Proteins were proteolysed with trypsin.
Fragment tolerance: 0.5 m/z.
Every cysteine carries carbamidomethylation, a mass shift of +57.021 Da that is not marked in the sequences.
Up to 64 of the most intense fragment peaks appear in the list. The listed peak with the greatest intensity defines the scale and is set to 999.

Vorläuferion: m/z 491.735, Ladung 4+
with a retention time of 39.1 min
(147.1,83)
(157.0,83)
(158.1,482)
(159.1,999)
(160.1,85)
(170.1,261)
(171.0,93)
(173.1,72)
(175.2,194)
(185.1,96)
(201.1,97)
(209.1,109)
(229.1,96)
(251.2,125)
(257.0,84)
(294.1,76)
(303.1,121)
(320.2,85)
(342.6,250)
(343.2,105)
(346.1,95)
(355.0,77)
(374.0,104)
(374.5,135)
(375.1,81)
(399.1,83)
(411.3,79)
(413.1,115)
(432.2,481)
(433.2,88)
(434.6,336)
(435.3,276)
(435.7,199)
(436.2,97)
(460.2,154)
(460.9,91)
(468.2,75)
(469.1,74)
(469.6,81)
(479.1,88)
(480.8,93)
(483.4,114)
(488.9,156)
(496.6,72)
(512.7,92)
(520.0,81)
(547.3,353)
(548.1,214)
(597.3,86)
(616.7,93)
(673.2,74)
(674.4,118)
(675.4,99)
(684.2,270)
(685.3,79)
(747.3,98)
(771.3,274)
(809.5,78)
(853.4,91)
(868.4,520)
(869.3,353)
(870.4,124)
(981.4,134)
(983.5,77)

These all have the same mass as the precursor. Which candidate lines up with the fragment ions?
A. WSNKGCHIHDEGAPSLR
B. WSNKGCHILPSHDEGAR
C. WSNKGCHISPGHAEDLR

Select B (WSNKGCHILPSHDEGAR). Per candidate, the matched b and y ions number 13 for A, 19 for B and 11 for C.

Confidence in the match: high
Assignments:
157.0  y1-H2O
158.1  y1-NH3
159.1  imm W
175.2  y1
229.1  y2-NH3
303.1  y3
342.6  y6(2+)
411.3  y11(3+)
432.2  y4
433.2  y4+i
434.6  y8(2+)
547.3  y5
597.3  b10(2+) or b16(3+)
684.2  y6
685.3  y6+i
771.3  y7
868.4  y8
869.3  y8+i
981.4  y9
983.5  b8